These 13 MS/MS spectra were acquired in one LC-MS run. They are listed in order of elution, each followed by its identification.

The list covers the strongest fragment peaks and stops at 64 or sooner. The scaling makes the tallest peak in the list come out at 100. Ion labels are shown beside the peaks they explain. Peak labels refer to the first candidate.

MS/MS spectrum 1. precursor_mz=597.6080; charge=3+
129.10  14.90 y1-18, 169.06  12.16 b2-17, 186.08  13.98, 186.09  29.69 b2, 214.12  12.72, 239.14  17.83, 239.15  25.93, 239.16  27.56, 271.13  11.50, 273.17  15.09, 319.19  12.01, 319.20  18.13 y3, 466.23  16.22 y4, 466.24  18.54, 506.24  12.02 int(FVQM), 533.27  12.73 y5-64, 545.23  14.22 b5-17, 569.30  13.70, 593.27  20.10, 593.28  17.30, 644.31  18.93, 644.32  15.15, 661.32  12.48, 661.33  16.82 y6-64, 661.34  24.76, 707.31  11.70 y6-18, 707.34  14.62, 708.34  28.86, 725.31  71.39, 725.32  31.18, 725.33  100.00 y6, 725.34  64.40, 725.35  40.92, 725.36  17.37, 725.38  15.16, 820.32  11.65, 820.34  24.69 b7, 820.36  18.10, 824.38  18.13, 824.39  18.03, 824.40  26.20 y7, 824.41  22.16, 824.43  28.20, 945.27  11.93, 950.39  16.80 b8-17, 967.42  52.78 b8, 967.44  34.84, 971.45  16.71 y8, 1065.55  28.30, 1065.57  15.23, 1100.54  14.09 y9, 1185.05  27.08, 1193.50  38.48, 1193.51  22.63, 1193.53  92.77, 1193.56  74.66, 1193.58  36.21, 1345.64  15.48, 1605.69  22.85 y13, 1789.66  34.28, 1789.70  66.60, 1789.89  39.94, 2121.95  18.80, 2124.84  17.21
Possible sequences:
1. GQVNYEEFVQMM(ox)TAK: high, 90%
2. GQVNYEEFVQM(ox)MTAK: very low, 5%
Monoisotopic mass: 1789.8015 Da
Share of listed intensity explained: 26%
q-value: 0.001
Observed mass: 1789.802 Da

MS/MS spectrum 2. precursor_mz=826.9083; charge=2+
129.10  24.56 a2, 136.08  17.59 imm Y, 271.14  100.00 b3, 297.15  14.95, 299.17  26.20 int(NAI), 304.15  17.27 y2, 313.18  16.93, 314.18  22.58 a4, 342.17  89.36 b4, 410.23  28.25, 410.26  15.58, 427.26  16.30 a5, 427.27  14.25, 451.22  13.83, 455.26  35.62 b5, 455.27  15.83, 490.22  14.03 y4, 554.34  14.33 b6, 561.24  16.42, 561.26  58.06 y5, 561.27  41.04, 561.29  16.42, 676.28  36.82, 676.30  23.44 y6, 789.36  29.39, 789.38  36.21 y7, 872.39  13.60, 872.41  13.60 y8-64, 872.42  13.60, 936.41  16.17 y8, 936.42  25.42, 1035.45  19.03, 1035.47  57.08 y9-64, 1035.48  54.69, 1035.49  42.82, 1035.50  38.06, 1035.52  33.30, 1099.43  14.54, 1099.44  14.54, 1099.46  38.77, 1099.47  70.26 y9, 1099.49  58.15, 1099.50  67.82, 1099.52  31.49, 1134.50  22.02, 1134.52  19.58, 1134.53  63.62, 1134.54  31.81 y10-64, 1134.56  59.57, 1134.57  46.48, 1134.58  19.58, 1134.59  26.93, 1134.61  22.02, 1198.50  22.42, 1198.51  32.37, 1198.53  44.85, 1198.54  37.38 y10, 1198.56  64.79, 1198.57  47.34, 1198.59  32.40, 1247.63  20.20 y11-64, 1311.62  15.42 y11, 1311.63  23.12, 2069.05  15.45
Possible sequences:
1. GVNAIVYM(ox)IDAADRE: very high, 99%
Monoisotopic mass: 1651.7876 Da
Share of listed intensity explained: 37%
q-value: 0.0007
Observed mass: 1651.802 Da

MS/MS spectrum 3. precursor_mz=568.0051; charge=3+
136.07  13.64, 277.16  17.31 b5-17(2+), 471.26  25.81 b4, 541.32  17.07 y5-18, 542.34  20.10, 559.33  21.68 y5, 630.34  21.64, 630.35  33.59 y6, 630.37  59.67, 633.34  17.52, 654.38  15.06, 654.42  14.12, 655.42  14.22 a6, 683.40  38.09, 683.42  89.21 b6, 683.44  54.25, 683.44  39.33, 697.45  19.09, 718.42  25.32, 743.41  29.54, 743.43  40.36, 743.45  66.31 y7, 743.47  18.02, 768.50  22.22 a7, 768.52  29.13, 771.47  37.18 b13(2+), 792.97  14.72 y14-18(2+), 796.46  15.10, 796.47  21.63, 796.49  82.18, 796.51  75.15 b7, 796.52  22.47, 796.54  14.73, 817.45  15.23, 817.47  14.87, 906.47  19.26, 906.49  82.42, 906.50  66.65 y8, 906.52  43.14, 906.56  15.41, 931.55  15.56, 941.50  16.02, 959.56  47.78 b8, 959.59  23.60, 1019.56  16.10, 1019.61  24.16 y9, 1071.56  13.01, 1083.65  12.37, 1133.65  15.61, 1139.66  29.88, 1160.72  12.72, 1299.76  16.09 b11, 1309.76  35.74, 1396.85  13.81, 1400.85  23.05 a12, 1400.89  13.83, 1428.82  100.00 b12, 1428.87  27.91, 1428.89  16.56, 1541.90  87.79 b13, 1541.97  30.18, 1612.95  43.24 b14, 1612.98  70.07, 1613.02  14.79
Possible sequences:
1. VSRQVLIYLARELAA: very high, 99%
Monoisotopic mass: 1700.9937 Da
Share of listed intensity explained: 42%
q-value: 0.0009
Observed mass: 1700.993 Da

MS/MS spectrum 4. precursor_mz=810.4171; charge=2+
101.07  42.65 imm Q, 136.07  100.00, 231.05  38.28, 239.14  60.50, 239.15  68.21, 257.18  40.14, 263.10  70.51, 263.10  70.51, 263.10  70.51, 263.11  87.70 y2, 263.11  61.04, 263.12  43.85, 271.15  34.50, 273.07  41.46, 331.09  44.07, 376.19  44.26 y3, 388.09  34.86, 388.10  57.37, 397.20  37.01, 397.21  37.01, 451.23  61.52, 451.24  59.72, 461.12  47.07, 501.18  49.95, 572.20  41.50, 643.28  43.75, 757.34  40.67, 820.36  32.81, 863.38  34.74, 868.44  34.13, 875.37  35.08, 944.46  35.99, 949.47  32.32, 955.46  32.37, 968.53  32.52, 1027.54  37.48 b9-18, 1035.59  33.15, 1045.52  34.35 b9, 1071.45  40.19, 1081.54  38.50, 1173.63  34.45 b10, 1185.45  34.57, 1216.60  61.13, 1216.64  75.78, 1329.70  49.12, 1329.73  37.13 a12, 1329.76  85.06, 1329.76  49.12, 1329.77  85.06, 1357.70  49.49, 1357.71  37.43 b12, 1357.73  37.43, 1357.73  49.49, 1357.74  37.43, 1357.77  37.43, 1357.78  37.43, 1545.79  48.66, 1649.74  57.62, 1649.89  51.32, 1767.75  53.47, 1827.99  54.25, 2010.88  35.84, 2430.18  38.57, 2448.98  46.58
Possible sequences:
1. MRMATPLLMQALPM(ox): high, 90%
Monoisotopic mass: 1618.8067 Da
Share of listed intensity explained: 12%
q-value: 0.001
Observed mass: 1618.820 Da

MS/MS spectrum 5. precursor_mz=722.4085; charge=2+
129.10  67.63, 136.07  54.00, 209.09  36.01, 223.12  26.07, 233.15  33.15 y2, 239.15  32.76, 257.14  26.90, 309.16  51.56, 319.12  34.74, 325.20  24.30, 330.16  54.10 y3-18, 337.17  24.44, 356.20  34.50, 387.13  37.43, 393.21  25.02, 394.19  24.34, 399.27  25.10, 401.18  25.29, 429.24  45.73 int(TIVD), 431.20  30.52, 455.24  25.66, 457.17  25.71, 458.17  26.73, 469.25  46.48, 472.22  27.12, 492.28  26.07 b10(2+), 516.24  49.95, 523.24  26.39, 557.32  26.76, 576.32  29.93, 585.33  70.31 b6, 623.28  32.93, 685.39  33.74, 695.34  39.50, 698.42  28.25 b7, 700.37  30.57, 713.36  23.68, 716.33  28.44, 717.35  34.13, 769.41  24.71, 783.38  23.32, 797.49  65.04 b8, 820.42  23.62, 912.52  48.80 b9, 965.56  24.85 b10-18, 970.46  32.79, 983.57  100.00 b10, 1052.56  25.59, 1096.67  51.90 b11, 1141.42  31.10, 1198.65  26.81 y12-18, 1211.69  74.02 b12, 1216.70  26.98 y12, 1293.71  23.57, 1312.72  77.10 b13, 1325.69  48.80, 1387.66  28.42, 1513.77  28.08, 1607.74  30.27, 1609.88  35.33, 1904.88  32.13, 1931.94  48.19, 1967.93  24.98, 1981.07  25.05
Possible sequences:
1. NIKGATIVDALDTL: very high, 99%
Monoisotopic mass: 1442.7981 Da
Share of listed intensity explained: 32%
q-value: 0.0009
Observed mass: 1442.802 Da

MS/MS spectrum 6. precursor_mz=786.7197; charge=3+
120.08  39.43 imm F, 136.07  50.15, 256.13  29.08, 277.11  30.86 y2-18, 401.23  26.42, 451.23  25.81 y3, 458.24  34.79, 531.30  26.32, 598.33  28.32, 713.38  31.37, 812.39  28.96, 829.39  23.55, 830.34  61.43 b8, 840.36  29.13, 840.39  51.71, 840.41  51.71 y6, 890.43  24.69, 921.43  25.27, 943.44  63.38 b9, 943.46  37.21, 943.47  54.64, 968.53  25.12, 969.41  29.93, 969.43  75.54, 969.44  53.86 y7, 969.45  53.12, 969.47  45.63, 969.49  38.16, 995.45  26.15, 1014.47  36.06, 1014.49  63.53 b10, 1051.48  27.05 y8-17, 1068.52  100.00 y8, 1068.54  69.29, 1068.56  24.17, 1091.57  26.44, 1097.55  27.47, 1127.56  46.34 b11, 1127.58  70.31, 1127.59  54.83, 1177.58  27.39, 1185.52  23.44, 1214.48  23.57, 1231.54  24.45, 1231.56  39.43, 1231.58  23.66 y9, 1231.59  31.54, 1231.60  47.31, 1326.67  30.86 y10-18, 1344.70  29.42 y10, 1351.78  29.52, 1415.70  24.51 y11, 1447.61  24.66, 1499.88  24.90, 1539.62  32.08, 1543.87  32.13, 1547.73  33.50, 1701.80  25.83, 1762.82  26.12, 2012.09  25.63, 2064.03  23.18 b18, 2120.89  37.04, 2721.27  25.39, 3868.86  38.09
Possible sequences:
1. AGSQKDENLALYVENQFREF: high, 90%
Monoisotopic mass: 2357.1288 Da
Share of listed intensity explained: 29%
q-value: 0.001
Observed mass: 2357.137 Da

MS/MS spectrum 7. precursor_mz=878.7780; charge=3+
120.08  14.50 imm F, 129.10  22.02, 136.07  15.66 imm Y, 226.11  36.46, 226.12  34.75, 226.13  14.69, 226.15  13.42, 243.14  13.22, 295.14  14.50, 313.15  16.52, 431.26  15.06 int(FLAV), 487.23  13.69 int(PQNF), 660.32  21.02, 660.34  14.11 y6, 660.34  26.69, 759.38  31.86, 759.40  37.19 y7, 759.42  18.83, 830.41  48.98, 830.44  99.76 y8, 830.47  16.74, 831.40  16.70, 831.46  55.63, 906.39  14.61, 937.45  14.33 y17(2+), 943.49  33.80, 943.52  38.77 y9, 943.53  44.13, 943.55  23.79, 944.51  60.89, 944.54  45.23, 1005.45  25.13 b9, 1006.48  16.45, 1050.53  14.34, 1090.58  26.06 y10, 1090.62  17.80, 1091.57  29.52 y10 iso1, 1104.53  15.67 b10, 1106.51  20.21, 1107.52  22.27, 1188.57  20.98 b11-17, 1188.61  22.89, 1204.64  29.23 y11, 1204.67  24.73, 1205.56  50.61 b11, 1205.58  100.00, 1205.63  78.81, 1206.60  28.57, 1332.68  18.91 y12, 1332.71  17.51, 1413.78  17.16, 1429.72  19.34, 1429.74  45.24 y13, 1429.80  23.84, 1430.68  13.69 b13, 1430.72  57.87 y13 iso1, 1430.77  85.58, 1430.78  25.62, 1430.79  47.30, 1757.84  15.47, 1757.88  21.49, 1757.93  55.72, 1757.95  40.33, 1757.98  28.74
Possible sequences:
1. VPKDYTGEDVTPQNFLAVLRGDAE: high, 90%
Monoisotopic mass: 2633.2973 Da
Share of listed intensity explained: 30%
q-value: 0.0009
Observed mass: 2633.312 Da

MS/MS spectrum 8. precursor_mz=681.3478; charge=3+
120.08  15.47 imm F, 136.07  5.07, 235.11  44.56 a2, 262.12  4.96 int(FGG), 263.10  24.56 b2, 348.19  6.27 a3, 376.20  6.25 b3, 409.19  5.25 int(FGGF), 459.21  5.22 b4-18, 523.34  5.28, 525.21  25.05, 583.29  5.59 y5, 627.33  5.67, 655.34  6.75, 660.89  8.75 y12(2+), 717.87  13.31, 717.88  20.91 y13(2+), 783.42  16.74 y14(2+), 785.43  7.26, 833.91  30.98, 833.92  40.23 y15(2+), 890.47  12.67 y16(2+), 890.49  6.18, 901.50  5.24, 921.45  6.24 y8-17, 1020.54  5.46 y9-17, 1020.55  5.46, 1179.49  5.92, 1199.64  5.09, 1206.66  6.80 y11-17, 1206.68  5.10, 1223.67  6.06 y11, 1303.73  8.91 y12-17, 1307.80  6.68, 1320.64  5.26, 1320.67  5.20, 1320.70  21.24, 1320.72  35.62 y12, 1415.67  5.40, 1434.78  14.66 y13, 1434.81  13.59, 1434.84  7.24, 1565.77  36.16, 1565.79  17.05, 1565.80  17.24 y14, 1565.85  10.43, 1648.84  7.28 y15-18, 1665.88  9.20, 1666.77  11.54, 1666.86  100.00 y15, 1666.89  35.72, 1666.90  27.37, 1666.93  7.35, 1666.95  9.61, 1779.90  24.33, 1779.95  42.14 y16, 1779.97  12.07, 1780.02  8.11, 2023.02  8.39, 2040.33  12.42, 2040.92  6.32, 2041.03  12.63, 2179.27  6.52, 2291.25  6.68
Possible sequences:
1. DFITMNPSVVQRAFGGFR: high, 90%
Monoisotopic mass: 2041.0204 Da
Share of listed intensity explained: 50%
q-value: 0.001
Observed mass: 2041.022 Da

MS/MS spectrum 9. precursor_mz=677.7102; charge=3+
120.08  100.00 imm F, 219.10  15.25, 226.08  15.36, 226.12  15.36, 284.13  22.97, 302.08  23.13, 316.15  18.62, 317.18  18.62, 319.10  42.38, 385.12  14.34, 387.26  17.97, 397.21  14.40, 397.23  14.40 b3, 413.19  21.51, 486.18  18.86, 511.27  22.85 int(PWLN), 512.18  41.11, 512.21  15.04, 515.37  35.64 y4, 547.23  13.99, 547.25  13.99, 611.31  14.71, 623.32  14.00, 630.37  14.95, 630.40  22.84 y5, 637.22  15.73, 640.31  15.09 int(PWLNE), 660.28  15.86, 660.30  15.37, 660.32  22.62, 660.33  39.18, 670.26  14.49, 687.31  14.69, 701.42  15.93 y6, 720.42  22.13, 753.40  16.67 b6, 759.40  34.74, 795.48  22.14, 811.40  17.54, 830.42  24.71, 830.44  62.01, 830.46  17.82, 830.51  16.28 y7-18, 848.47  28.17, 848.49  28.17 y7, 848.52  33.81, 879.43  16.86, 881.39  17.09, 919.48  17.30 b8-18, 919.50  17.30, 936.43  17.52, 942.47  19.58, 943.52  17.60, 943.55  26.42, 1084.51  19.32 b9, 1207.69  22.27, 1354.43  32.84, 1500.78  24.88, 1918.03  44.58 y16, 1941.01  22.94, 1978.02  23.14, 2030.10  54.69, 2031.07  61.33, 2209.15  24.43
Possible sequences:
1. IPWLNEPSFVFADVIRK: very high, 99%
Monoisotopic mass: 2030.0989 Da
Share of listed intensity explained: 24%
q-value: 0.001
Observed mass: 2030.109 Da

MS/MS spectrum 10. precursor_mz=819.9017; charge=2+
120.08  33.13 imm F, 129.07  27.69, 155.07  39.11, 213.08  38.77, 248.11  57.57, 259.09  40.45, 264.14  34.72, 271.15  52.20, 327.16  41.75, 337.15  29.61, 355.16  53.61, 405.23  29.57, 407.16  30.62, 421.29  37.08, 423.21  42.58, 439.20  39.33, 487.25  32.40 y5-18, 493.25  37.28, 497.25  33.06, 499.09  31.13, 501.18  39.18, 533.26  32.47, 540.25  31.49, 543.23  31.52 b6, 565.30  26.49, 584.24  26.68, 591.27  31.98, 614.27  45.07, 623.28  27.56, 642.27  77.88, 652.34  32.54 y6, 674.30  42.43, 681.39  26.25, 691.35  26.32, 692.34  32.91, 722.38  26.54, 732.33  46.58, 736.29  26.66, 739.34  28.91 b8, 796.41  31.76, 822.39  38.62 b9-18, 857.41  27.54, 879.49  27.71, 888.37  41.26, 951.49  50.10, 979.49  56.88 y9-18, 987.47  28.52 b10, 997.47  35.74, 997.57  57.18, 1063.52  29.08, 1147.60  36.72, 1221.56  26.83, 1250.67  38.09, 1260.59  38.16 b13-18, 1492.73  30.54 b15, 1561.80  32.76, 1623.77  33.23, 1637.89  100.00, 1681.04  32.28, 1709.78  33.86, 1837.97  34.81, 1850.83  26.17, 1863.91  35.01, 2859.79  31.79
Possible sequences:
1. GPAGEMVPTFFGSLTQ: high, 90%
Monoisotopic mass: 1637.7759 Da
Share of listed intensity explained: 15%
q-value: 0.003
Observed mass: 1637.789 Da

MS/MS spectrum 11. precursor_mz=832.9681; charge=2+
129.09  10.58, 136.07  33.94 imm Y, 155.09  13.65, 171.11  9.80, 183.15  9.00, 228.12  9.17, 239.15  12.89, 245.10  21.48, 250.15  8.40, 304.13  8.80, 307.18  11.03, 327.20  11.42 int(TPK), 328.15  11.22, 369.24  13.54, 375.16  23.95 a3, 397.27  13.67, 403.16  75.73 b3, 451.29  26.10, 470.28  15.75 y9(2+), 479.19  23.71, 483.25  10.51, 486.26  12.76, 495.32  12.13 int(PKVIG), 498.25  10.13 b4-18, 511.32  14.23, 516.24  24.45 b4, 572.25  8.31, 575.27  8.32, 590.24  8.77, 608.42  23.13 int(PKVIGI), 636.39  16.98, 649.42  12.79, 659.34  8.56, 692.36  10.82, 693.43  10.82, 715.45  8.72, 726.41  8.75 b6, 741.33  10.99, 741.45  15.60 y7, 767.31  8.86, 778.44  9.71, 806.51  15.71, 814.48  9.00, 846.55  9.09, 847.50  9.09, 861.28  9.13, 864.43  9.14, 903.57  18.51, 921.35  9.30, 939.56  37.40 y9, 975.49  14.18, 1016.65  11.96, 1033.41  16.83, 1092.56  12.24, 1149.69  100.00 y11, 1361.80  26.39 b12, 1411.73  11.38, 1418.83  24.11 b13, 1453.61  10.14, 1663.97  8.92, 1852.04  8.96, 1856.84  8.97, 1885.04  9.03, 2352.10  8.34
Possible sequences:
1. (pyro)-QQYLPLPTPKVIGID: high, 90%
Monoisotopic mass: 1663.9185 Da
Share of listed intensity explained: 44%
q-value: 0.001
Observed mass: 1663.922 Da

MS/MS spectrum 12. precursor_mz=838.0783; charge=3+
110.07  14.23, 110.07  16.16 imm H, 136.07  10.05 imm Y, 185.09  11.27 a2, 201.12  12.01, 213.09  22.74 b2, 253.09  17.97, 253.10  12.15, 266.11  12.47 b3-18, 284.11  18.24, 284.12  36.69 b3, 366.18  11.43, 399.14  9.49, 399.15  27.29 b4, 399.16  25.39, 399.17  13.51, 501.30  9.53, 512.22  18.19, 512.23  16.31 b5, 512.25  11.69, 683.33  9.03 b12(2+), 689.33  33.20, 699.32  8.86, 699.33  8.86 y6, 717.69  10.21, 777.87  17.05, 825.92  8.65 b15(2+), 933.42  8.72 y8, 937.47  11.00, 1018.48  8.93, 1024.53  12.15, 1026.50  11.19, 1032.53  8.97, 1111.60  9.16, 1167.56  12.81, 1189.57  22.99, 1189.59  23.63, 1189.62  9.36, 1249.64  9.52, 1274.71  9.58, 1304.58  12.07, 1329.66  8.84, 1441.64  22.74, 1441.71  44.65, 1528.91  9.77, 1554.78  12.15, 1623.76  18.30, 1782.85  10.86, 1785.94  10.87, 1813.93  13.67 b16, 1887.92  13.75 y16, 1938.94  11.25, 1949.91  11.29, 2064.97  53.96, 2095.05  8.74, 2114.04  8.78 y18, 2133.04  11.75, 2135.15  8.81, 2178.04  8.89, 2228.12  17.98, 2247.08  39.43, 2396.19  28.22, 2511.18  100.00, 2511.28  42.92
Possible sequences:
1. DPADIIHDFQRGLTAYHDISLD: high, 90%
Monoisotopic mass: 2511.2030 Da
Share of listed intensity explained: 20%
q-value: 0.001
Observed mass: 2511.213 Da

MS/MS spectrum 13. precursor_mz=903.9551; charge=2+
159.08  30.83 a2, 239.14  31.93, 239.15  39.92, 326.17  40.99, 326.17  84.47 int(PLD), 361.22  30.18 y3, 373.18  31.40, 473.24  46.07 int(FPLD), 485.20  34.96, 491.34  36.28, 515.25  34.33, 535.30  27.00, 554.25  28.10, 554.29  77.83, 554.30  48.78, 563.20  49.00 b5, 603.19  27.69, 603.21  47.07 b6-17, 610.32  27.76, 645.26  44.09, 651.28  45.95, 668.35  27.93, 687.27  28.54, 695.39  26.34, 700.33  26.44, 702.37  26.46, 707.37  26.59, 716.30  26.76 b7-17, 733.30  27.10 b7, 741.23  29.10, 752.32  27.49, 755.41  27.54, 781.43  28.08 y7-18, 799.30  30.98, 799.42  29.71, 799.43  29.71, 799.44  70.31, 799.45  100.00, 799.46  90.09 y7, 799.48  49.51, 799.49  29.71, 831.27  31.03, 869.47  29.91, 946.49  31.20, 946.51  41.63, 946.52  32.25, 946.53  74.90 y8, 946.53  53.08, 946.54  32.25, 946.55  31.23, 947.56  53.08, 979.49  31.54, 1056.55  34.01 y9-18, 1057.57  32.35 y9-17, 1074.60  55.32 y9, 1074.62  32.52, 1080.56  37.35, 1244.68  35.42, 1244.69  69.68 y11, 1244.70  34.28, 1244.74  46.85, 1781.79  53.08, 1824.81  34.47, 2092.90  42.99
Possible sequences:
1. DADNFGIQFPLDLDVK: high, 90%
Monoisotopic mass: 1805.8836 Da
Share of listed intensity explained: 28%
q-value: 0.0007
Observed mass: 1805.896 Da

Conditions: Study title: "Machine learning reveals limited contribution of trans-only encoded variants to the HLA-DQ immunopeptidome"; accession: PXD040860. Taxon: Homo sapiens. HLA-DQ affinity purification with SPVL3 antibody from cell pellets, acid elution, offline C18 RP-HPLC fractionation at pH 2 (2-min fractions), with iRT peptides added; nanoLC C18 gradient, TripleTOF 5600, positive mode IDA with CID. Sample details: run type: fraction series; strain: IHW09013; material: HLA-homozygous B lymphoblastoid cells; medium: RPMI with 15% fetal bovine serum and sodium pyruvate; extract: HLA-DQ-bound peptides (SPVL3 antibody affinity eluate); fraction: RP-HPLC fraction 26. The peptides were not produced by a protease digestion step. Mass spectrometer used: TripleTOF 5600.